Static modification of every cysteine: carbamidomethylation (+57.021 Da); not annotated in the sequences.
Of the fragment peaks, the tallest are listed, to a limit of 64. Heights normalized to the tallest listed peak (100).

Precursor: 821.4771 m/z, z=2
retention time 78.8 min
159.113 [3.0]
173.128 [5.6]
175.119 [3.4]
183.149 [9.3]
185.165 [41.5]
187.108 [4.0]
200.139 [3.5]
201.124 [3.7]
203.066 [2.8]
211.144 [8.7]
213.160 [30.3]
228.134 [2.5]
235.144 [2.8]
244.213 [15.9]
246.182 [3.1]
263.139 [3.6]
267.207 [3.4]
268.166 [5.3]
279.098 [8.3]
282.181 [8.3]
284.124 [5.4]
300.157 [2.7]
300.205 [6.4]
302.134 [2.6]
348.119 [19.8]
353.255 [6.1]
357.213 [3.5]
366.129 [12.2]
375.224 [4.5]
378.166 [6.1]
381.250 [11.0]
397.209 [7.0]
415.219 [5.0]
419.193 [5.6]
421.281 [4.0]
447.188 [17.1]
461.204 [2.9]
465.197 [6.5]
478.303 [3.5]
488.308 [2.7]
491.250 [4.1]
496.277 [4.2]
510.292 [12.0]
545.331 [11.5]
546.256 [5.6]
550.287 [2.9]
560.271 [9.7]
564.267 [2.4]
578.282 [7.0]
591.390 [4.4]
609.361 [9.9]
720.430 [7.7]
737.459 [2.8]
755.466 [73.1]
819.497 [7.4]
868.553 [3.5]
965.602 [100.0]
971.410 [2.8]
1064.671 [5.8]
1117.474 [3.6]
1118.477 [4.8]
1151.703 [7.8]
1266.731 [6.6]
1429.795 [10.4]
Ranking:
* IVYDSVPIPIGIEVK | 99%
Modifications: none; Monoisotopic mass: 1640.9389 Da; Precursor mass error: +0.4 ppm; Bond coverage: 11 of 14; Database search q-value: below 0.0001; From protein: Heat shock protein 70, putative (EHI_198320, C4MA95); Organism: Entamoeba histolytica; Neutral mass: 1640.940 Da
Peak assignments: 159.113 = internal SV-CO, 183.149 = internal PI-CO, 185.165 = a(2), 187.108 = internal SV, 203.066 = internal DS, 211.144 = internal PI, 213.160 = b(2), 235.144 = internal VY-CO, 246.182 = y(2), 263.139 = internal VY, 268.166 = internal PIG, 279.098 = internal YD, 284.124 = internal DSV-H2O, 300.157 = internal GIE, 302.134 = internal DSV, 348.119 = internal YDS-H2O, 357.213 = y(3)-H2O, 366.129 = internal YDS, 375.224 = y(3), 378.166 = internal VYD, 381.250 = internal IPIG, 421.281 = internal PIPI, 465.197 = internal VYDS, 478.303 = internal PIPIG, 488.308 = y(4), 491.250 = b(4), 510.292 = internal PIGIE, 545.331 = y(5), 550.287 = a(5), 560.271 = b(5)-H2O, 578.282 = b(5), 591.390 = internal PIPIGI, 609.361 = internal PIGIEV, 737.459 = y(7)-H2O, 755.466 = y(7), 868.553 = y(8), 965.602 = y(9), 1064.671 = y(10), 1151.703 = y(11), 1266.731 = y(12), 1429.795 = y(13)

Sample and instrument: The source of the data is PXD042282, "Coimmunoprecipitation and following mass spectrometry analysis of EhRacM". The analysed material came from Entamoeba histolytica HM-1:IMSS. enzyme=trypsin. The mass spectrometer was Orbitrap Fusion Lumos.